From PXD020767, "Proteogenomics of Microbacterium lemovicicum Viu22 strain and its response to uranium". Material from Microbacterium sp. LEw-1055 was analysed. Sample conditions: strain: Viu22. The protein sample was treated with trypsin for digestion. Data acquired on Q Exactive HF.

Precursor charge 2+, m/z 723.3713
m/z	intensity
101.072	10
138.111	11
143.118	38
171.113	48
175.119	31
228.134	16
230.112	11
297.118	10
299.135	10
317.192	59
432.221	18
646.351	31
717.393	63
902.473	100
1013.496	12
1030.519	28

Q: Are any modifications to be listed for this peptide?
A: Negative.

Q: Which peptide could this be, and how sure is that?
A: VAGSTQGQATIDAAR - confident, 99%

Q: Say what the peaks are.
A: 101.072 [immonium Q] | 143.118 [a_2] | 171.113 [b_2] | 175.119 [y_1] | 228.134 [b_3] | 230.112 [internal TQ] | 317.192 [y_3] | 432.221 [y_4] | 646.351 [y_6] | 717.393 [y_7] | 902.473 [y_9] | 1013.496 [y_10-NH3] | 1030.519 [y_10]

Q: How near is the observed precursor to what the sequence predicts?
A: Theoretical m/z = 723.3708, thus error = +0.7 ppm.

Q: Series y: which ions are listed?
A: y1, y3, y4, y6, y7, y9 and y10.

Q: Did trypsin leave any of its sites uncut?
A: No missed cleavages.

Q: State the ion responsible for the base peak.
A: The peak at m/z 902.473 is y_9: the last 9 residues (GQATIDAAR), charge 1+.